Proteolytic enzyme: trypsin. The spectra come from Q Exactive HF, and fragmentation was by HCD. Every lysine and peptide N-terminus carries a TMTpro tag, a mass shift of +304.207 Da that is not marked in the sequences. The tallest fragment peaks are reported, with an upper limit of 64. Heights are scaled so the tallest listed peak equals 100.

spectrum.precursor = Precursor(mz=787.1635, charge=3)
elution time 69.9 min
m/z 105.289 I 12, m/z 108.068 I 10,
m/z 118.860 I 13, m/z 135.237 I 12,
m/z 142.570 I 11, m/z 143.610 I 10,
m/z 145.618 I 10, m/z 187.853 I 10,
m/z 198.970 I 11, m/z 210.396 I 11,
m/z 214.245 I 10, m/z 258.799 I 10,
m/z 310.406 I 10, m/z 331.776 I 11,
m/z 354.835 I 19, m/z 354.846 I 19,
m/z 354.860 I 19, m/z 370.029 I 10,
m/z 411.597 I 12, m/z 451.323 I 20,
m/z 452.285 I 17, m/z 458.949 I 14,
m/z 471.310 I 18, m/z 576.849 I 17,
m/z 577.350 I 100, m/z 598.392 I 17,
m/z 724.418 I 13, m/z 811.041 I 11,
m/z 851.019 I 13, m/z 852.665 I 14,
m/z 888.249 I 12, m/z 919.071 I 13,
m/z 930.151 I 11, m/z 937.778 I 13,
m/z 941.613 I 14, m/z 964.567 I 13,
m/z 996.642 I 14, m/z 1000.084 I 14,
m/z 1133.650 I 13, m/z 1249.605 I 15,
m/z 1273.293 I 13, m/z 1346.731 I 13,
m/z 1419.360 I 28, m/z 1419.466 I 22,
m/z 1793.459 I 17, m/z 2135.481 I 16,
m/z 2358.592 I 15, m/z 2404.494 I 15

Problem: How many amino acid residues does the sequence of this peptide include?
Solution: Peptide length = 13 residues.

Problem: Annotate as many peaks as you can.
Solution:
y1 +K: 451.32
y2 +F: 598.39
y6: 996.64
b1 +F: 452.29
b3 +GK: 941.61
b3^2: 471.31
b5^2 +PD: 577.35

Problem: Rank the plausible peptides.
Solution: FGKPDPIVSVIFK [99%]

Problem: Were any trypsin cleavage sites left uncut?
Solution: No site was missed.

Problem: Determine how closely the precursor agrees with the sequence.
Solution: The error is +8.0 ppm relative to the theoretical m/z of 787.1572.

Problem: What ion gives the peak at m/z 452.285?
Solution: m/z 452.285 is identified as b1, representing the first residue (F), charge 1+.

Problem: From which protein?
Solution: Myoferlin (Myof, Q69ZN7), residues 17 to 29.